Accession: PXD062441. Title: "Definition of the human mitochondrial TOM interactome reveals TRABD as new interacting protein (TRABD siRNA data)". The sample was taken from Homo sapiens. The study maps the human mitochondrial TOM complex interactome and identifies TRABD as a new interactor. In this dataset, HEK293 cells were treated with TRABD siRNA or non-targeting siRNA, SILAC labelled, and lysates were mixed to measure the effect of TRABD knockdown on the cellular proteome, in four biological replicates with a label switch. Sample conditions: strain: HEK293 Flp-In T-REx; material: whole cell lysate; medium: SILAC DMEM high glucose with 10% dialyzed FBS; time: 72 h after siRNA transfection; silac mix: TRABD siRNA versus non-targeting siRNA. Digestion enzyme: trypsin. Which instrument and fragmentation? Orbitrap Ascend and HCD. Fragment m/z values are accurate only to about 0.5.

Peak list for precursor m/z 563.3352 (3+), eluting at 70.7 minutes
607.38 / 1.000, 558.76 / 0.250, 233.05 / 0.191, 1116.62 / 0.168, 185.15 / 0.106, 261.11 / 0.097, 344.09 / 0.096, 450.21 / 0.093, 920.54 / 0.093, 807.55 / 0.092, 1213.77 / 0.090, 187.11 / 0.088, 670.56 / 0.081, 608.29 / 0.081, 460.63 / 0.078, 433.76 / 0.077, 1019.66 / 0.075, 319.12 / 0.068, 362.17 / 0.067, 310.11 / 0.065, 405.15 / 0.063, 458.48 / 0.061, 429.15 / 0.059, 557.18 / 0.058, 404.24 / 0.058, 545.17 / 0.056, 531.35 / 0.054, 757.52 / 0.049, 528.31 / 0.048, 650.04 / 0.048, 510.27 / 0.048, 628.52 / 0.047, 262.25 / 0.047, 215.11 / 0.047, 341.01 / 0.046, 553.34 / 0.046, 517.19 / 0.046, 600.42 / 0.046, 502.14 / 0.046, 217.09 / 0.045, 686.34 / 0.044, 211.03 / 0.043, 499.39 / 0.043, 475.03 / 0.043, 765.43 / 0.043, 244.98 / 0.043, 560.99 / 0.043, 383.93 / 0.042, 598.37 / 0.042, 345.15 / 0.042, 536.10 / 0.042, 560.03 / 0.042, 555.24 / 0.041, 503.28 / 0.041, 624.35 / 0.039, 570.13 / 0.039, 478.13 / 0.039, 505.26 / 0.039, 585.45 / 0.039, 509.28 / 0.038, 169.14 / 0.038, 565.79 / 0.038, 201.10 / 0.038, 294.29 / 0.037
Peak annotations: y1 185.15, y3 429.15, y5 670.56, y6 807.55, y7 920.54, y8 1019.66, y9 1116.62, y9^2+ 558.76, y10 1213.77, y10^2+ 607.38, b2 261.11, b3 362.17, b3-H2O 344.09, a2 233.05
Proposed peptide: FLTLPPVLHLQLMR[Label:13C(6)15N(4)], firm
Chemical formula: C74[13C]6H132N16[15N]4O17S; Intensity explained: 50%; Cleavages seen: 10 of 13; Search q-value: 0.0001; Source protein: Ubiquitin carboxyl-terminal hydrolase 7 (USP7, Q93009); Residues: 395-408; Taxon: Homo sapiens; Residues whose order the peaks leave open: F1-L2, L10-Q11, L12-M13